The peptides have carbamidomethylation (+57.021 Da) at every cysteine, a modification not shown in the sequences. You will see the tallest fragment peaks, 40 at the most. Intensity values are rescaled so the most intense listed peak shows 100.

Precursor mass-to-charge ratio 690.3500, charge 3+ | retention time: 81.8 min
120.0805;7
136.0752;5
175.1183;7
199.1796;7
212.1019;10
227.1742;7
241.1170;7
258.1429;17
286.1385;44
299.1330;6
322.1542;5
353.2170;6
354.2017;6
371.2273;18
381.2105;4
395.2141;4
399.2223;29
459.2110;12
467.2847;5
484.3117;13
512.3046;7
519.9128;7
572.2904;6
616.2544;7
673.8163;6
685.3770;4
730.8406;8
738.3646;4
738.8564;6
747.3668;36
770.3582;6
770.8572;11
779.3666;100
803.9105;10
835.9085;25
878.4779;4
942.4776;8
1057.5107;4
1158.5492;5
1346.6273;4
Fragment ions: 175.12 is y1 | 322.15 is y2 | 459.21 is y3 | 572.29 is y4 | 685.38 is y5 | 942.48 is y7 | 1057.51 is y8 | 1158.55 is y9 | 1346.63 is y11 | 673.82 is y11^2+ | 730.84 is y12^2+ | 779.37 is y13^2+ | 835.91 is y14^2+ | 286.14 is b3 | 399.22 is b4 | 512.30 is b5 | 395.21 is y3-CH4SO | 878.48 is y7-CH4SO | 747.37 is y13-CH4SO^2+ | 770.36 is y13-H2O^2+ | 770.86 is y13-NH3^2+ | 803.91 is y14-CH4SO^2+ | 381.21 is b4-H2O | 258.14 is a3 | 371.23 is a4 | 484.31 is a5 | 199.18 is int. LL-CO | 212.10 is int. PN | 227.17 is int. LL | 299.13 is int. PNS | 616.25 is int. PNSTTD
Best hit: N[Deamidated]GLLLPNSTTDQELLHM[Oxidation]R (very likely)
PTMs: deamidation on N1 and oxidation on M17; Precursor mass error: +1.1 ppm; Share of listed intensity explained: 89%; Bond coverage: 13 of 17; Protein match: Eukaryotic translation initiation factor 6 (EIF6, A0A176WN80); Residues: 68-85; Precursor neutral mass: 2068.028 Da

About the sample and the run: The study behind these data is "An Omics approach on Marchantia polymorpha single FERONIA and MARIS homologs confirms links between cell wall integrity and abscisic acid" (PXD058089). Sample origin: Marchantia polymorpha. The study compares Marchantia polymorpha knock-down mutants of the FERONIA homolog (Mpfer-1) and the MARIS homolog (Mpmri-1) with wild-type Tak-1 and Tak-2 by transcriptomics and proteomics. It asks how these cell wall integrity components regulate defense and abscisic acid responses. Protease used: trypsin. Mass spectrometer: Q Exactive Plus. Fragmentation method: HCD.